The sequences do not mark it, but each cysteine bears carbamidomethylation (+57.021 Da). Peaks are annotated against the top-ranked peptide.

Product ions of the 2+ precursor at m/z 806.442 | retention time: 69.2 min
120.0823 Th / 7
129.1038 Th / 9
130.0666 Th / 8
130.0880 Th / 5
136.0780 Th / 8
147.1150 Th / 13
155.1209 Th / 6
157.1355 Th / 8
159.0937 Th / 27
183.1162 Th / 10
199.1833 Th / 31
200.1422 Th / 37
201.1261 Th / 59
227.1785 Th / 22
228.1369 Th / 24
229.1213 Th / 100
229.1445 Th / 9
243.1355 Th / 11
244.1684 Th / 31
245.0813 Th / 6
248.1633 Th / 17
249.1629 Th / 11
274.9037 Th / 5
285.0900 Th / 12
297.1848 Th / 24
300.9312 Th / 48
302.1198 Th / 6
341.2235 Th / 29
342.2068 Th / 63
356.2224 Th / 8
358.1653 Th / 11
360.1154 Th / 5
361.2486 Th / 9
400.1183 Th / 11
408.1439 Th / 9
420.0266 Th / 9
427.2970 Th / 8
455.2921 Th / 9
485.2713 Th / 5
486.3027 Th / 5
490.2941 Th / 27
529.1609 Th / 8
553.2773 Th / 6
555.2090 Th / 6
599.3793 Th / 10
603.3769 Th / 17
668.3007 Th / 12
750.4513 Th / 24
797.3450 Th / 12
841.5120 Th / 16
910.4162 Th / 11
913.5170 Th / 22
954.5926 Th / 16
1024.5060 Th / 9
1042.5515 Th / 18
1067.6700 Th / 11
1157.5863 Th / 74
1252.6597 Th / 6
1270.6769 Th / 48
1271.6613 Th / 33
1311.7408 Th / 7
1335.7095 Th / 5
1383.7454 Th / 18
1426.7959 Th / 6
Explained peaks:
- 120.0823: immonium F
- 129.1038: y1-H2O
- 130.0880: y1-NH3
- 136.0780: immonium Y
- 147.1150: y1
- 199.1833: internal LL-CO
- 201.1261: a2
- 227.1785: internal LL
- 229.1213: b2
- 243.1355: internal IE
- 245.0813: internal DE
- 248.1633: y2
- 342.2068: b3
- 356.2224: internal IEI
- 358.1653: internal LDE
- 361.2486: y3
- 408.1439: internal DEY
- 427.2970: a4
- 455.2921: b4
- 490.2941: y4
- 603.3769: y5
- 750.4513: y6
- 913.5170: y7
- 1042.5515: y8
- 1157.5863: y9
- 1252.6597: y10-H2O
- 1270.6769: y10
- 1383.7454: y11
Rank 1: N(deam)LLLDEYFIEITK
Estimated confidence: 95%
Modified residues: deamidation on N1
Chemical formula: C76H118N14O24
Monoisotopic mass: 1610.8443 Da
Matched intensity: 57%
Species: Carnobacterium divergens
Order not shown by the fragments: N1-L2

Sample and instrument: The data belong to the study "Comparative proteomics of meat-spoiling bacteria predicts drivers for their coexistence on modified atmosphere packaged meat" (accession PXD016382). The sample: material: bacterial cells; medium: meat simulation medium; time: exponential growth phase. Protease for the digest: trypsin. For these measurements the instrument was Q Exactive HF-X and fragmentation was done by HCD.